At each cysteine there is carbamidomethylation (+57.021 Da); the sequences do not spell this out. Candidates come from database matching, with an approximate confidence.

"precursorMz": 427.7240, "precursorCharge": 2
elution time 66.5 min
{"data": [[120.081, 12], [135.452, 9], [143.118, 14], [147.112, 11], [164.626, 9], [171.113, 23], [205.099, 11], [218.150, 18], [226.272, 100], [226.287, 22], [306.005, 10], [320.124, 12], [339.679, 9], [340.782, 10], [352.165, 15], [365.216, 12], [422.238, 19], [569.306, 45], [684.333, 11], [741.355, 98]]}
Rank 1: LGDFGFAK
Confidence: 98%
Elemental formula: C41H59N9O11
Cleavages seen: 7 of 7
Peak assignments:
- 147.112: y1 +K
- 218.150: y2 +A
- 365.216: y3 +F
- 422.238: y4 +G
- 569.306: y5 +F
- 684.333: y6 +D
- 741.355: y7 +G
- 171.113: b2 +LG
- 143.118: a2
- 320.124: int(GDF)
- 352.165: int(FGF)
- 120.081: immonium F

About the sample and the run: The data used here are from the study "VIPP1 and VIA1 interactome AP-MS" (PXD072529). The study's record names Synechocystis sp. PCC 6803 and Chlamydomonas reinhardtii. The study identifies interaction partners of the chloroplast protein VIA1 and the thylakoid remodelling factor VIPP1, using FLAG and anti-VIPP1 co-immunoprecipitation with mass spectrometry in Chlamydomonas reinhardtii under standard and high light, in wild type and via1 backgrounds, with bead-only or untagged controls. A FLAG IP of a tagged VIA1 ortholog in Synechocystis sp. PCC 6803 tests conservation. The sample was digested using trypsin. For these spectra the fragmentation method was HCD.